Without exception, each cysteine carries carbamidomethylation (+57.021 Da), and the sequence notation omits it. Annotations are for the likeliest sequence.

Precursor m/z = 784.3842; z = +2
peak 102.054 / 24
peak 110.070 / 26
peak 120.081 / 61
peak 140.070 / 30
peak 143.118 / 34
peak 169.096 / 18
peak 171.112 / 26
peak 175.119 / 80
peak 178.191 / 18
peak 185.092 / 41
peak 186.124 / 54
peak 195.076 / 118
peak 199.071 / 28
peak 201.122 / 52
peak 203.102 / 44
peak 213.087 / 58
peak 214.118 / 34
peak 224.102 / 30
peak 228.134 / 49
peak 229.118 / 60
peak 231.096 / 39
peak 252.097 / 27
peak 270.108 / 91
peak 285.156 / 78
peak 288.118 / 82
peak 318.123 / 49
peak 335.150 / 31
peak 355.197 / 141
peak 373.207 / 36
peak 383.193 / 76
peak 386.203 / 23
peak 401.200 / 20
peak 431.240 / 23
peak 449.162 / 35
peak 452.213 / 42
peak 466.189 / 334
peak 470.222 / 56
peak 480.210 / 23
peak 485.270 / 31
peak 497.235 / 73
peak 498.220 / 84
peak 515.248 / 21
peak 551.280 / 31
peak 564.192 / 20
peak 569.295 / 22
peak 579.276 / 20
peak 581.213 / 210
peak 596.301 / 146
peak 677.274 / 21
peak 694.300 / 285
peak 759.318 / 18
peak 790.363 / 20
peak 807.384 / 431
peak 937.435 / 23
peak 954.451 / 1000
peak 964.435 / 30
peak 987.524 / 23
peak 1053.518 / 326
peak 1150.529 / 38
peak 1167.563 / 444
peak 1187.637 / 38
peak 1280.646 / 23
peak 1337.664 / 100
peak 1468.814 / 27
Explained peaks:
y1 +R	175.12
y2 +C	335.15
y3 +M	466.19
y4 +D	581.21
y5 +L	694.30
y6 +L	807.38
y7 +F	954.45
y8 +V	1053.52
y9 +N	1167.56
y10 +L	1280.65
y11 +G	1337.66
b2 +ET	231.10
b3 +G	288.12
b4 +L	401.20
b5 +N	515.25
y2-NH3	318.12
y3-NH3	449.16
y4-NH3	564.19
y5-NH3	677.27
y6-NH3	790.36
y9-NH3	1150.53
b2-H2O	213.09
b3-H2O	270.11
b4-H2O	383.19
b5-H2O	497.24
b5-NH3	498.22
b6-H2O	596.30
a1	102.05
a2	203.10
a4	373.21
GL-CO internal	143.12
GL internal	171.11
NV-CO internal	186.12
LD-CO internal	201.12
NV internal	214.12
LN internal	228.13
LD internal	229.12
GLN internal	285.16
TGLN internal	386.20
imm(F)	120.08
Hits:
1. ETGLNVFLLDMCR (very high)
Precursor error: +0.3 ppm
Cleavages seen: 11 of 12

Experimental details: Enzyme: trypsin. Run on Orbitrap Fusion Lumos.